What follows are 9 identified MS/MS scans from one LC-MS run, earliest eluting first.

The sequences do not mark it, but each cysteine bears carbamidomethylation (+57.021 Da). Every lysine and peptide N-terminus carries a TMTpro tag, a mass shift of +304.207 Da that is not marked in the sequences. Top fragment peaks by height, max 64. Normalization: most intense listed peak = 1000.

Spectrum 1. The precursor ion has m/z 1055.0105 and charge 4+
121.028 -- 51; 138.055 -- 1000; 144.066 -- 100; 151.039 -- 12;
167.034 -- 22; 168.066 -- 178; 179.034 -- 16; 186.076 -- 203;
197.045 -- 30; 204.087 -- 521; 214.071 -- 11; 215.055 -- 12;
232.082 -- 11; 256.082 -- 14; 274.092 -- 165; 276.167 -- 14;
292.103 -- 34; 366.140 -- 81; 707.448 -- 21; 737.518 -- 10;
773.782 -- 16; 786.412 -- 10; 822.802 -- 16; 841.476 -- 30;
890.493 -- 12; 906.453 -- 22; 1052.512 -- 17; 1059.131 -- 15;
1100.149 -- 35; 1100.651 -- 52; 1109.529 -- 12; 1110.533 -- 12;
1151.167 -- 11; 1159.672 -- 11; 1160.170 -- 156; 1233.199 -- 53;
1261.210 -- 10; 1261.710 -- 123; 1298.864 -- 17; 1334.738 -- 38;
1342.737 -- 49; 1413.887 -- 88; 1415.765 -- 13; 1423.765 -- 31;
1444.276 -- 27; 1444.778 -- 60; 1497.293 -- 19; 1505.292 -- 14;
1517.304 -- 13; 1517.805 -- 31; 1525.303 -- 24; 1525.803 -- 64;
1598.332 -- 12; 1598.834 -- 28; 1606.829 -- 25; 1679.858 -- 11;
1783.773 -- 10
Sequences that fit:
* KKEDALN[+2100.7615]ETR - strong, 90%
Formula: C154[13C]21H293N25[15N]6O85
Fragment annotation:
121.028 -- 51 unassigned; 138.055 -- 1000 oxonium HexNAc fragment; 144.066 -- 100 oxonium HexNAc fragment; 151.039 -- 12 unassigned;
167.034 -- 22 unassigned; 168.066 -- 178 oxonium HexNAc-2H2O; 179.034 -- 16 unassigned; 186.076 -- 203 oxonium HexNAc-H2O;
197.045 -- 30 unassigned; 204.087 -- 521 oxonium HexNAc; 214.071 -- 11 unassigned; 215.055 -- 12 unassigned;
232.082 -- 11 unassigned; 256.082 -- 14 unassigned; 274.092 -- 165 oxonium NeuAc-H2O; 276.167 -- 14 y2;
292.103 -- 34 oxonium NeuAc; 366.140 -- 81 oxonium HexHexNAc; 707.448 -- 21 b4 2+; 737.518 -- 10 b1;
773.782 -- 16 Y1 3+; 786.412 -- 10 unassigned; 822.802 -- 16 unassigned; 841.476 -- 30 Y2 3+;
890.493 -- 12 unassigned; 906.453 -- 22 unassigned; 1052.512 -- 17 unassigned; 1059.131 -- 15 unassigned;
1100.149 -- 35 unassigned; 1100.651 -- 52 unassigned; 1109.529 -- 12 unassigned; 1110.533 -- 12 unassigned;
1151.167 -- 11 unassigned; 1159.672 -- 11 unassigned; 1160.170 -- 156 Y1 2+; 1233.199 -- 53 Y1+Fuc 2+;
1261.210 -- 10 unassigned; 1261.710 -- 123 Y2 2+; 1298.864 -- 17 b3; 1334.738 -- 38 Y2+Fuc 2+;
1342.737 -- 49 Y3 2+; 1413.887 -- 88 b4; 1415.765 -- 13 unassigned; 1423.765 -- 31 Y4 2+;
1444.276 -- 27 unassigned; 1444.778 -- 60 unassigned; 1497.293 -- 19 unassigned; 1505.292 -- 14 unassigned;
1517.304 -- 13 unassigned; 1517.805 -- 31 unassigned; 1525.303 -- 24 unassigned; 1525.803 -- 64 unassigned;
1598.332 -- 12 unassigned; 1598.834 -- 28 unassigned; 1606.829 -- 25 unassigned; 1679.858 -- 11 unassigned;
1783.773 -- 10 unassigned

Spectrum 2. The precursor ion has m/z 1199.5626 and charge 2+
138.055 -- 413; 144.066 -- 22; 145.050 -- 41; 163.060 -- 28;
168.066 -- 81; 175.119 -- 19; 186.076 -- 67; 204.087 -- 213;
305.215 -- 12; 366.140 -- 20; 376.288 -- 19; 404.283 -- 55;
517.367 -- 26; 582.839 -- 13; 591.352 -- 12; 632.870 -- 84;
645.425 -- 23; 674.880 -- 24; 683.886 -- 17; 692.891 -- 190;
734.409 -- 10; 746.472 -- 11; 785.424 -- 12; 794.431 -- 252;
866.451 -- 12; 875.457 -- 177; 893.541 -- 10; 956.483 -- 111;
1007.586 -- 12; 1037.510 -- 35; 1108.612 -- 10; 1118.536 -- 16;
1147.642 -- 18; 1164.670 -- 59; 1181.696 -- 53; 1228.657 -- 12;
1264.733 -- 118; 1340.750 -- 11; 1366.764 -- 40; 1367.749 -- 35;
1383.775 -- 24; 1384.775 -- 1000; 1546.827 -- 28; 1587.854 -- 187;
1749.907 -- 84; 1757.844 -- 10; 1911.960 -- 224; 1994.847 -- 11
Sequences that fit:
* VIQTFN[+1216.4229]R - strong, 90%
Formula: C93[13C]7H165N15[15N]2O49
Fragment annotation:
138.055 -- 413 oxonium HexNAc fragment; 144.066 -- 22 oxonium HexNAc fragment; 145.050 -- 41 unassigned; 163.060 -- 28 unassigned;
168.066 -- 81 oxonium HexNAc-2H2O; 175.119 -- 19 y1; 186.076 -- 67 oxonium HexNAc-H2O; 204.087 -- 213 oxonium HexNAc;
305.215 -- 12 whole tag; 366.140 -- 20 oxonium HexHexNAc; 376.288 -- 19 a1; 404.283 -- 55 b1;
517.367 -- 26 b2; 582.839 -- 13 unassigned; 591.352 -- 12 Y0 2+; 632.870 -- 84 unassigned;
645.425 -- 23 b3; 674.880 -- 24 unassigned; 683.886 -- 17 unassigned; 692.891 -- 190 Y1 2+;
734.409 -- 10 unassigned; 746.472 -- 11 b4; 785.424 -- 12 unassigned; 794.431 -- 252 Y2 2+;
866.451 -- 12 unassigned; 875.457 -- 177 Y3 2+; 893.541 -- 10 b5; 956.483 -- 111 Y4 2+;
1007.586 -- 12 b6; 1037.510 -- 35 Y5 2+; 1108.612 -- 10 unassigned; 1118.536 -- 16 unassigned;
1147.642 -- 18 unassigned; 1164.670 -- 59 unassigned; 1181.696 -- 53 Y0; 1228.657 -- 12 unassigned;
1264.733 -- 118 unassigned; 1340.750 -- 11 unassigned; 1366.764 -- 40 unassigned; 1367.749 -- 35 unassigned;
1383.775 -- 24 unassigned; 1384.775 -- 1000 Y1; 1546.827 -- 28 unassigned; 1587.854 -- 187 Y2;
1749.907 -- 84 Y3; 1757.844 -- 10 unassigned; 1911.960 -- 224 Y4; 1994.847 -- 11 unassigned

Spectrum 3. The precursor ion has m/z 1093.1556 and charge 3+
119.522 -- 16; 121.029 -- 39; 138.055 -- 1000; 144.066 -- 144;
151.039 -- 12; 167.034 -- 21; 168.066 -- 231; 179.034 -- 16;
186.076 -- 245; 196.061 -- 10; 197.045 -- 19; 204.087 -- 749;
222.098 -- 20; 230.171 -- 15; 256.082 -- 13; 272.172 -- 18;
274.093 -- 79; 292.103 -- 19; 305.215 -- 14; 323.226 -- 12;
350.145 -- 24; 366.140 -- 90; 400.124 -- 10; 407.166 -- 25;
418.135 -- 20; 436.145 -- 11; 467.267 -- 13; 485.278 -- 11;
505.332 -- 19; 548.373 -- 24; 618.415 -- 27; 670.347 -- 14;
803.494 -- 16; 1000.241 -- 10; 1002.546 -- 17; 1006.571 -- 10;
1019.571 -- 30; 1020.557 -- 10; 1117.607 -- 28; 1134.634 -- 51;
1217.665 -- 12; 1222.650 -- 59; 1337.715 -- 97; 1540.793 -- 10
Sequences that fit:
* SIINATDP plus an N-glycan near 2143 Da; its composition is open - strong, 90%
Fragment annotation:
119.522 -- 16 unassigned; 121.029 -- 39 unassigned; 138.055 -- 1000 oxonium HexNAc fragment; 144.066 -- 144 oxonium HexNAc fragment;
151.039 -- 12 unassigned; 167.034 -- 21 unassigned; 168.066 -- 231 oxonium HexNAc-2H2O; 179.034 -- 16 unassigned;
186.076 -- 245 oxonium HexNAc-H2O; 196.061 -- 10 unassigned; 197.045 -- 19 unassigned; 204.087 -- 749 oxonium HexNAc;
222.098 -- 20 unassigned; 230.171 -- 15 unassigned; 256.082 -- 13 unassigned; 272.172 -- 18 unassigned;
274.093 -- 79 unassigned; 292.103 -- 19 unassigned; 305.215 -- 14 whole tag; 323.226 -- 12 unassigned;
350.145 -- 24 unassigned; 366.140 -- 90 oxonium HexHexNAc; 400.124 -- 10 unassigned; 407.166 -- 25 unassigned;
418.135 -- 20 unassigned; 436.145 -- 11 unassigned; 467.267 -- 13 unassigned; 485.278 -- 11 unassigned;
505.332 -- 19 b2; 548.373 -- 24 unassigned; 618.415 -- 27 b3; 670.347 -- 14 unassigned;
803.494 -- 16 b5; 1000.241 -- 10 unassigned; 1002.546 -- 17 b7-NH3; 1006.571 -- 10 unassigned;
1019.571 -- 30 b7; 1020.557 -- 10 unassigned; 1117.607 -- 28 unassigned; 1134.634 -- 51 Y0;
1217.665 -- 12 unassigned; 1222.650 -- 59 unassigned; 1337.715 -- 97 Y1; 1540.793 -- 10 Y2

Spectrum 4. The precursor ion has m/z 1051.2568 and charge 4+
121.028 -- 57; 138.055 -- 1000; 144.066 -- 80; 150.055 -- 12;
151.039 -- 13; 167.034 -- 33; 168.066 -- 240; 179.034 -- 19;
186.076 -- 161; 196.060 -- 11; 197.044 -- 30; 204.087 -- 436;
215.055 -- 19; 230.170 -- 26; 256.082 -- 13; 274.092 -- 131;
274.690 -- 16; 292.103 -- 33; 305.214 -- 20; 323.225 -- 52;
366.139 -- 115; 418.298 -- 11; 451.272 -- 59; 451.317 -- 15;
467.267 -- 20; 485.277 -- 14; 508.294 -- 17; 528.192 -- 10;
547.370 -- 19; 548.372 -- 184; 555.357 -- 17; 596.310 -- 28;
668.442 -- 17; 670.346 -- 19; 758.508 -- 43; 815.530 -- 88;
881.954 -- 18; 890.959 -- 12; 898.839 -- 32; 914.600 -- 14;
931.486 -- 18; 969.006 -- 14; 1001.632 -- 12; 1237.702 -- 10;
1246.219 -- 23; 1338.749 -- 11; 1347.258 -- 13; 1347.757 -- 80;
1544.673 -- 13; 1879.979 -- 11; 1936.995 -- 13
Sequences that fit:
* LHINHNN[+1710.5977]LTESVGPLPK - strong, 90%
Formula: C164[13C]14H291N31[15N]4O79
Fragment annotation:
121.028 -- 57 unassigned; 138.055 -- 1000 oxonium HexNAc fragment; 144.066 -- 80 oxonium HexNAc fragment; 150.055 -- 12 unassigned;
151.039 -- 13 unassigned; 167.034 -- 33 unassigned; 168.066 -- 240 oxonium HexNAc-2H2O; 179.034 -- 19 unassigned;
186.076 -- 161 oxonium HexNAc-H2O; 196.060 -- 11 unassigned; 197.044 -- 30 unassigned; 204.087 -- 436 oxonium HexNAc;
215.055 -- 19 unassigned; 230.170 -- 26 unassigned; 256.082 -- 13 unassigned; 274.092 -- 131 oxonium NeuAc-H2O;
274.690 -- 16 y2 2+; 292.103 -- 33 oxonium NeuAc; 305.214 -- 20 whole tag; 323.225 -- 52 unassigned;
366.139 -- 115 oxonium HexHexNAc; 418.298 -- 11 b1; 451.272 -- 59 b5-H2O 2+; 451.317 -- 15 y1;
467.267 -- 20 unassigned; 485.277 -- 14 unassigned; 508.294 -- 17 b6-H2O 2+; 528.192 -- 10 oxonium Hex2HexNAc;
547.370 -- 19 unassigned; 548.372 -- 184 y2; 555.357 -- 17 b2; 596.310 -- 28 unassigned;
668.442 -- 17 b3; 670.346 -- 19 unassigned; 758.508 -- 43 y4; 815.530 -- 88 y5;
881.954 -- 18 unassigned; 890.959 -- 12 unassigned; 898.839 -- 32 Y1 3+; 914.600 -- 14 y6;
931.486 -- 18 unassigned; 969.006 -- 14 unassigned; 1001.632 -- 12 y7; 1237.702 -- 10 unassigned;
1246.219 -- 23 Y0 2+; 1338.749 -- 11 unassigned; 1347.258 -- 13 unassigned; 1347.757 -- 80 Y1 2+;
1544.673 -- 13 unassigned; 1879.979 -- 11 unassigned; 1936.995 -- 13 unassigned

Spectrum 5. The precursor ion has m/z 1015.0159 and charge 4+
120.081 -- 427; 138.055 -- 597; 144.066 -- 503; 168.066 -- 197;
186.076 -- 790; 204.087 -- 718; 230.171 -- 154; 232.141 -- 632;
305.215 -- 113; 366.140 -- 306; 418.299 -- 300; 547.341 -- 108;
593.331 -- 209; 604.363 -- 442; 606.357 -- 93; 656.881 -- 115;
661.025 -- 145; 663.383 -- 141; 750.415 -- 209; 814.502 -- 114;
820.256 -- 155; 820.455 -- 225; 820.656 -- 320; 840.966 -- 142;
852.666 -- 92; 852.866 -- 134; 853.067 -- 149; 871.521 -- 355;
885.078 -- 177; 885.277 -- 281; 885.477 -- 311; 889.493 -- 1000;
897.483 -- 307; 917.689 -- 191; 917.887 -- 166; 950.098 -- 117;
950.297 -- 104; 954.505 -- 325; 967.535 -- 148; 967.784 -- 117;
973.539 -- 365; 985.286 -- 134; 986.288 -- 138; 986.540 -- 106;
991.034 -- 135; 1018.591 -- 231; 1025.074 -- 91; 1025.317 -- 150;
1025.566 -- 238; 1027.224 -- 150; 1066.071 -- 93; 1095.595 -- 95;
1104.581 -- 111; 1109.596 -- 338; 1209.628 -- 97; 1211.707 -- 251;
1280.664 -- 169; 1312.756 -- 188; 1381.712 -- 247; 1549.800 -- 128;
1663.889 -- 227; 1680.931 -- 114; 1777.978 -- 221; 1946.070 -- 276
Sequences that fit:
* IMNSFGPSAATPAPPGVDTPPPSRPEK with O-linked sugar of composition HexNAc2Hex2 (+730.264 Da); the site is not settled - strong, 90%
Fragment annotation:
120.081 -- 427 imm F; 138.055 -- 597 oxonium HexNAc fragment; 144.066 -- 503 oxonium HexNAc fragment; 168.066 -- 197 oxonium HexNAc-2H2O;
186.076 -- 790 oxonium HexNAc-H2O; 204.087 -- 718 oxonium HexNAc; 230.171 -- 154 unassigned; 232.141 -- 632 unassigned;
305.215 -- 113 whole tag; 366.140 -- 306 oxonium HexHexNAc; 418.299 -- 300 b1; 547.341 -- 108 unassigned;
593.331 -- 209 y14 3+; 604.363 -- 442 unassigned; 606.357 -- 93 y8 2+; 656.881 -- 115 y9 2+;
661.025 -- 145 unassigned; 663.383 -- 141 b3; 750.415 -- 209 b4; 814.502 -- 114 unassigned;
820.256 -- 155 unassigned; 820.455 -- 225 unassigned; 820.656 -- 320 unassigned; 840.966 -- 142 y13 2+;
852.666 -- 92 unassigned; 852.866 -- 134 unassigned; 853.067 -- 149 unassigned; 871.521 -- 355 unassigned;
885.078 -- 177 unassigned; 885.277 -- 281 unassigned; 885.477 -- 311 unassigned; 889.493 -- 1000 y14 2+;
897.483 -- 307 b5; 917.689 -- 191 unassigned; 917.887 -- 166 unassigned; 950.098 -- 117 unassigned;
950.297 -- 104 unassigned; 954.505 -- 325 b6; 967.535 -- 148 unassigned; 967.784 -- 117 unassigned;
973.539 -- 365 y16 2+; 985.286 -- 134 unassigned; 986.288 -- 138 unassigned; 986.540 -- 106 unassigned;
991.034 -- 135 unassigned; 1018.591 -- 231 unassigned; 1025.074 -- 91 unassigned; 1025.317 -- 150 unassigned;
1025.566 -- 238 unassigned; 1027.224 -- 150 unassigned; 1066.071 -- 93 unassigned; 1095.595 -- 95 unassigned;
1104.581 -- 111 unassigned; 1109.596 -- 338 Y0 3+; 1209.628 -- 97 b9; 1211.707 -- 251 y8;
1280.664 -- 169 b10; 1312.756 -- 188 y9; 1381.712 -- 247 b11; 1549.800 -- 128 b13;
1663.889 -- 227 y13-NH3; 1680.931 -- 114 y13; 1777.978 -- 221 y14; 1946.070 -- 276 y16

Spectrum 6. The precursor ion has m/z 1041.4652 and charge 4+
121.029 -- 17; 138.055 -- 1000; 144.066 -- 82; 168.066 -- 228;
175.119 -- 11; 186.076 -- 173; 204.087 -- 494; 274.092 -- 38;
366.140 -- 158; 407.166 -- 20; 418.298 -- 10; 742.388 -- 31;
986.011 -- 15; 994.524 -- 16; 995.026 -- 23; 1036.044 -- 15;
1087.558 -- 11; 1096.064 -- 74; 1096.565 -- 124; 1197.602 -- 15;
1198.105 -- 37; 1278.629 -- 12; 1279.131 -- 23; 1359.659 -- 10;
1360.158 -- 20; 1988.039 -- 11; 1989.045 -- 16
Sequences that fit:
* LANLTQGEDQYYLR, glycosylated (about 2175 Da of glycan, composition uncertain) - strong, 90%
Fragment annotation:
121.029 -- 17 unassigned; 138.055 -- 1000 oxonium HexNAc fragment; 144.066 -- 82 oxonium HexNAc fragment; 168.066 -- 228 oxonium HexNAc-2H2O;
175.119 -- 11 y1; 186.076 -- 173 oxonium HexNAc-H2O; 204.087 -- 494 oxonium HexNAc; 274.092 -- 38 unassigned;
366.140 -- 158 oxonium HexHexNAc; 407.166 -- 20 unassigned; 418.298 -- 10 b1; 742.388 -- 31 y5;
986.011 -- 15 unassigned; 994.524 -- 16 Y0 2+; 995.026 -- 23 Y0 2+ iso1; 1036.044 -- 15 unassigned;
1087.558 -- 11 unassigned; 1096.064 -- 74 Y1 2+; 1096.565 -- 124 Y1 2+ iso1; 1197.602 -- 15 Y2 2+;
1198.105 -- 37 Y2 2+ iso1; 1278.629 -- 12 Y3 2+; 1279.131 -- 23 Y3 2+ iso1; 1359.659 -- 10 Y4 2+;
1360.158 -- 20 Y4 2+ iso1; 1988.039 -- 11 Y0; 1989.045 -- 16 Y0 iso1

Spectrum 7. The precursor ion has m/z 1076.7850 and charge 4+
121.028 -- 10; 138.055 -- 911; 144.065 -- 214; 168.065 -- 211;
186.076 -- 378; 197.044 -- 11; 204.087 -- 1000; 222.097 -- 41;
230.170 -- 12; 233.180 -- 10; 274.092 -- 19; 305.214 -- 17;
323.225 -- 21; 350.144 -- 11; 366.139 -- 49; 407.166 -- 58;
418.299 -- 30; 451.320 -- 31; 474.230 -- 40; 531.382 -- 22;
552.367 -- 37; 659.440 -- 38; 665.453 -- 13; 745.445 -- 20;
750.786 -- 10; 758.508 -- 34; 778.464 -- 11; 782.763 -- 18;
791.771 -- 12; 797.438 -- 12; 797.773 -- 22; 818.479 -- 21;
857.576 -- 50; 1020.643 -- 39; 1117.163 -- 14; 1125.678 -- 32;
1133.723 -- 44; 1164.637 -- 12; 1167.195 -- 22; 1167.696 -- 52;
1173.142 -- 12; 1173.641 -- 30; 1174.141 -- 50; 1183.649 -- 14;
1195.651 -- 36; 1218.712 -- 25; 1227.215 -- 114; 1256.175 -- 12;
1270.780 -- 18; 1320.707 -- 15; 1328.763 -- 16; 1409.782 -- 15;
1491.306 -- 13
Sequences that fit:
* LLQVVYLHSNNITK carrying about 2054 Da of N-glycan of unsettled composition - strong, 90%
Fragment annotation:
121.028 -- 10 unassigned; 138.055 -- 911 oxonium HexNAc fragment; 144.065 -- 214 oxonium HexNAc fragment; 168.065 -- 211 oxonium HexNAc-2H2O;
186.076 -- 378 oxonium HexNAc-H2O; 197.044 -- 11 unassigned; 204.087 -- 1000 oxonium HexNAc; 222.097 -- 41 unassigned;
230.170 -- 12 unassigned; 233.180 -- 10 unassigned; 274.092 -- 19 unassigned; 305.214 -- 17 whole tag;
323.225 -- 21 unassigned; 350.144 -- 11 unassigned; 366.139 -- 49 oxonium HexHexNAc; 407.166 -- 58 unassigned;
418.299 -- 30 b1; 451.320 -- 31 y1; 474.230 -- 40 unassigned; 531.382 -- 22 b2;
552.367 -- 37 y2; 659.440 -- 38 b3; 665.453 -- 13 y3; 745.445 -- 20 unassigned;
750.786 -- 10 Y0 3+; 758.508 -- 34 b4; 778.464 -- 11 unassigned; 782.763 -- 18 unassigned;
791.771 -- 12 unassigned; 797.438 -- 12 unassigned; 797.773 -- 22 unassigned; 818.479 -- 21 Y1 3+;
857.576 -- 50 b5; 1020.643 -- 39 b6; 1117.163 -- 14 unassigned; 1125.678 -- 32 Y0 2+;
1133.723 -- 44 b7; 1164.637 -- 12 unassigned; 1167.195 -- 22 unassigned; 1167.696 -- 52 unassigned;
1173.142 -- 12 unassigned; 1173.641 -- 30 unassigned; 1174.141 -- 50 unassigned; 1183.649 -- 14 unassigned;
1195.651 -- 36 unassigned; 1218.712 -- 25 unassigned; 1227.215 -- 114 Y1 2+; 1256.175 -- 12 unassigned;
1270.780 -- 18 b8; 1320.707 -- 15 unassigned; 1328.763 -- 16 Y2 2+; 1409.782 -- 15 Y3 2+;
1491.306 -- 13 unassigned

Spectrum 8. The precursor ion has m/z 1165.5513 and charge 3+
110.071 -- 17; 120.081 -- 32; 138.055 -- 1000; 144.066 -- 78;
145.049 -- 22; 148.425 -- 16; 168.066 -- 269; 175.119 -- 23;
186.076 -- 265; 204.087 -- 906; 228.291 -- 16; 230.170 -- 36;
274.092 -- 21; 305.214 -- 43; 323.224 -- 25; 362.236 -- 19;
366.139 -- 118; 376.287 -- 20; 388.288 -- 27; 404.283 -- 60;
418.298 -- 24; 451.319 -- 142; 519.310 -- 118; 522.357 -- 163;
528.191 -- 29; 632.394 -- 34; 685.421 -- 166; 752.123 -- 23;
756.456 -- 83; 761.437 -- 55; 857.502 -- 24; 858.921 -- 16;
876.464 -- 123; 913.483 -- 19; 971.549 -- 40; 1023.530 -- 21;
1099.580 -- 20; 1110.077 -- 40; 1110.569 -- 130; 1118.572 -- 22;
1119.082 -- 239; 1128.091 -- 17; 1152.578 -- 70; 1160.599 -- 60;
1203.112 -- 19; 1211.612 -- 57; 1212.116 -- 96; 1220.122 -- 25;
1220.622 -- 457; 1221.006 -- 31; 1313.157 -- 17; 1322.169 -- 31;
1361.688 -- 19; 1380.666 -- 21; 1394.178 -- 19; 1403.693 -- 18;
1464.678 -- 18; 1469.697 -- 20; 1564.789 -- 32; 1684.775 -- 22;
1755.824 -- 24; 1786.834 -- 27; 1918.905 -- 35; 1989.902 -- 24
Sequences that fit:
* VDLEDFENNTAYAK carrying about 1257 Da of N-glycan of unsettled composition - strong, 90%
Fragment annotation:
110.071 -- 17 unassigned; 120.081 -- 32 imm F; 138.055 -- 1000 oxonium HexNAc fragment; 144.066 -- 78 oxonium HexNAc fragment;
145.049 -- 22 unassigned; 148.425 -- 16 unassigned; 168.066 -- 269 oxonium HexNAc-2H2O; 175.119 -- 23 unassigned;
186.076 -- 265 oxonium HexNAc-H2O; 204.087 -- 906 oxonium HexNAc; 228.291 -- 16 unassigned; 230.170 -- 36 unassigned;
274.092 -- 21 unassigned; 305.214 -- 43 whole tag; 323.224 -- 25 unassigned; 362.236 -- 19 unassigned;
366.139 -- 118 oxonium HexHexNAc; 376.287 -- 20 a1; 388.288 -- 27 unassigned; 404.283 -- 60 b1;
418.298 -- 24 unassigned; 451.319 -- 142 y1; 519.310 -- 118 b2; 522.357 -- 163 y2;
528.191 -- 29 oxonium Hex2HexNAc; 632.394 -- 34 b3; 685.421 -- 166 y3; 752.123 -- 23 unassigned;
756.456 -- 83 y4; 761.437 -- 55 b4; 857.502 -- 24 y5; 858.921 -- 16 unassigned;
876.464 -- 123 b5; 913.483 -- 19 unassigned; 971.549 -- 40 y6; 1023.530 -- 21 b6;
1099.580 -- 20 unassigned; 1110.077 -- 40 unassigned; 1110.569 -- 130 unassigned; 1118.572 -- 22 unassigned;
1119.082 -- 239 Y0 2+; 1128.091 -- 17 unassigned; 1152.578 -- 70 b7; 1160.599 -- 60 unassigned;
1203.112 -- 19 unassigned; 1211.612 -- 57 unassigned; 1212.116 -- 96 unassigned; 1220.122 -- 25 unassigned;
1220.622 -- 457 Y1 2+; 1221.006 -- 31 unassigned; 1313.157 -- 17 unassigned; 1322.169 -- 31 Y2 2+;
1361.688 -- 19 unassigned; 1380.666 -- 21 b9; 1394.178 -- 19 unassigned; 1403.693 -- 18 unassigned;
1464.678 -- 18 b10-NH3; 1469.697 -- 20 unassigned; 1564.789 -- 32 unassigned; 1684.775 -- 22 unassigned;
1755.824 -- 24 unassigned; 1786.834 -- 27 b13; 1918.905 -- 35 unassigned; 1989.902 -- 24 unassigned

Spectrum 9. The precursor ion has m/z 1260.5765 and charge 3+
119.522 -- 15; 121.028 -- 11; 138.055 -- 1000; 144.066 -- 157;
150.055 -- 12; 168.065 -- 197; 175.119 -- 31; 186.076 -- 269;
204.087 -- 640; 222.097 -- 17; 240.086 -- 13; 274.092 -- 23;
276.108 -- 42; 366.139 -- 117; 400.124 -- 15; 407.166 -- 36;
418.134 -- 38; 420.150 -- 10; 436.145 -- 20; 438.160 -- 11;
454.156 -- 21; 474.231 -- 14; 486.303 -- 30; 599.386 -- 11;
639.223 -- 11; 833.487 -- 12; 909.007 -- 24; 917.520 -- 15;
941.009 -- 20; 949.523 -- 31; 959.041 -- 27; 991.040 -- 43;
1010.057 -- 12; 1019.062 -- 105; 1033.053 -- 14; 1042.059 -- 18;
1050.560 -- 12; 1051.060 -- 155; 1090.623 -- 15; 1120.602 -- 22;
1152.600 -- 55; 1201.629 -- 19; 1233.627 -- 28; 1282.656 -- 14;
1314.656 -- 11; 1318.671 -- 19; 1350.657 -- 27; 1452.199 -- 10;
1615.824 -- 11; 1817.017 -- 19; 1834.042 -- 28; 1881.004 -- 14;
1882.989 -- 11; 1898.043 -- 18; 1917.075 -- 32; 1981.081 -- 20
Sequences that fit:
* M[+15.9949]IENGSLSFLPTLR with an N-glycan of about 1882 Da, composition not settled - strong, 90%
Fragment annotation:
119.522 -- 15 unassigned; 121.028 -- 11 unassigned; 138.055 -- 1000 oxonium HexNAc fragment; 144.066 -- 157 oxonium HexNAc fragment;
150.055 -- 12 unassigned; 168.065 -- 197 oxonium HexNAc-2H2O; 175.119 -- 31 y1; 186.076 -- 269 oxonium HexNAc-H2O;
204.087 -- 640 oxonium HexNAc; 222.097 -- 17 unassigned; 240.086 -- 13 unassigned; 274.092 -- 23 oxonium NeuAc-H2O;
276.108 -- 42 unassigned; 366.139 -- 117 oxonium HexHexNAc; 400.124 -- 15 unassigned; 407.166 -- 36 unassigned;
418.134 -- 38 unassigned; 420.150 -- 10 unassigned; 436.145 -- 20 unassigned; 438.160 -- 11 unassigned;
454.156 -- 21 unassigned; 474.231 -- 14 unassigned; 486.303 -- 30 y4; 599.386 -- 11 y5;
639.223 -- 11 unassigned; 833.487 -- 12 y7; 909.007 -- 24 unassigned; 917.520 -- 15 unassigned;
941.009 -- 20 unassigned; 949.523 -- 31 Y0 2+; 959.041 -- 27 unassigned; 991.040 -- 43 unassigned;
1010.057 -- 12 unassigned; 1019.062 -- 105 unassigned; 1033.053 -- 14 unassigned; 1042.059 -- 18 unassigned;
1050.560 -- 12 unassigned; 1051.060 -- 155 Y1 2+; 1090.623 -- 15 y10; 1120.602 -- 22 unassigned;
1152.600 -- 55 unassigned; 1201.629 -- 19 unassigned; 1233.627 -- 28 Y3 2+; 1282.656 -- 14 unassigned;
1314.656 -- 11 Y4 2+; 1318.671 -- 19 unassigned; 1350.657 -- 27 unassigned; 1452.199 -- 10 unassigned;
1615.824 -- 11 unassigned; 1817.017 -- 19 unassigned; 1834.042 -- 28 unassigned; 1881.004 -- 14 unassigned;
1882.989 -- 11 unassigned; 1898.043 -- 18 Y0; 1917.075 -- 32 unassigned; 1981.081 -- 20 unassigned

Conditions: Taxonomy: Homo sapiens. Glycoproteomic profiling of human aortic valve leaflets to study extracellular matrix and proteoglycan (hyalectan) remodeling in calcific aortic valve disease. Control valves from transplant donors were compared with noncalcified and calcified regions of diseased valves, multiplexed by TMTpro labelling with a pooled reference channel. Guanidine HCl extracts of valve leaflets; reduction, alkylation, trypsin/LysC digestion, C18 cleanup, TMTpro 16plex labelling, HILIC-Z glycopeptide enrichment into 16 fractions; nanoLC C18 on Orbitrap Ascend with HCD-alt-EThcD. Sample details: material: aortic valve leaflet; extract: guanidine HCl extract, glycopeptide enriched (HILIC-Z); multiplexed groups: control valve, noncalcified and calcified regions of diseased valve, pooled reference. Proteins were proteolysed with trypsin. Instrument: Orbitrap Ascend, HCD.